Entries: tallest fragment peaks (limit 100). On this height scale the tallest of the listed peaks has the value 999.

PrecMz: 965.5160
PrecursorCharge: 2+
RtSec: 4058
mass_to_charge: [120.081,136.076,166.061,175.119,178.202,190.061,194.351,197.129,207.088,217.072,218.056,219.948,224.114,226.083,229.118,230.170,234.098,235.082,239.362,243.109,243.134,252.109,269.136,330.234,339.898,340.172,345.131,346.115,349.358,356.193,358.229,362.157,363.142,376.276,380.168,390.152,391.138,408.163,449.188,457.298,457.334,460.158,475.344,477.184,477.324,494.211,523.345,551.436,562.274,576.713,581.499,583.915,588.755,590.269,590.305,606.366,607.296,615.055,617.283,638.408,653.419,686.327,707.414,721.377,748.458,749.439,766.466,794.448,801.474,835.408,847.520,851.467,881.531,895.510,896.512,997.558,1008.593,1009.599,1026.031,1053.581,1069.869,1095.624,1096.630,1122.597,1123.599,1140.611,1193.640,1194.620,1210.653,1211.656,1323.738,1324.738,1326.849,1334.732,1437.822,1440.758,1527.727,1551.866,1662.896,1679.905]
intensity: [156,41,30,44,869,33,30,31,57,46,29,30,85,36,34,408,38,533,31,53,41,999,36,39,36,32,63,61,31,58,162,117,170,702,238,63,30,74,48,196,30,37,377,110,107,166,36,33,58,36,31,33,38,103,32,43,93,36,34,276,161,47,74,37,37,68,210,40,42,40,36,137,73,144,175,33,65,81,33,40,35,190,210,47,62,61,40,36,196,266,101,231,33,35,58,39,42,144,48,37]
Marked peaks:
376.276 → y1 +K(tmt)
475.344 → y2 +V
638.408 → y3 +Y
766.466 → y4 +Q
895.510 → y5 +E
1008.593 → y6 +L
1095.624 → y7 +S
1210.653 → y8 +D
1323.738 → y9 +L
252.109 → b2 +NH
380.168 → b3 +Q
494.211 → b4 +N
607.296 → b5 +L
835.408 → b7 +LD
457.334 → y2-H2O
748.458 → y4-H2O
749.439 → y4-NH3
234.098 → b2-H2O
235.082 → b2-NH3
362.157 → b3-H2O
363.142 → b3-NH3
477.184 → b4-NH3
590.269 → b5-NH3
224.114 → a2
229.118 → internal LD
243.109 → internal QN
243.134 → internal LE
356.193 → internal QNL
136.076 → imm(Y)
230.170 → tag ion
1009.599 → y6 isotope
1096.630 → y7 isotope
1211.656 → y8 isotope
Hits:
1) NHQNLLDSLEQYVK(tmt) 0.99
Matched intensity: 57%
Bonds covered: 12 of 13
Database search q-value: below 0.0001
Order taken from the database: N1-H2

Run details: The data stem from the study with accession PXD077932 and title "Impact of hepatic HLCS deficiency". Sample from Mus musculus. Sample details: run type: fraction series; material: liver; genotype: Hlcs floxed; time: 24 h fasted; tmt mix: eGFP-injected control and iCre-injected Hlcs liver knockout; fraction: 13. Protein digestion was performed with trypsin. Spectra were recorded on Orbitrap Fusion Lumos using HCD fragmentation.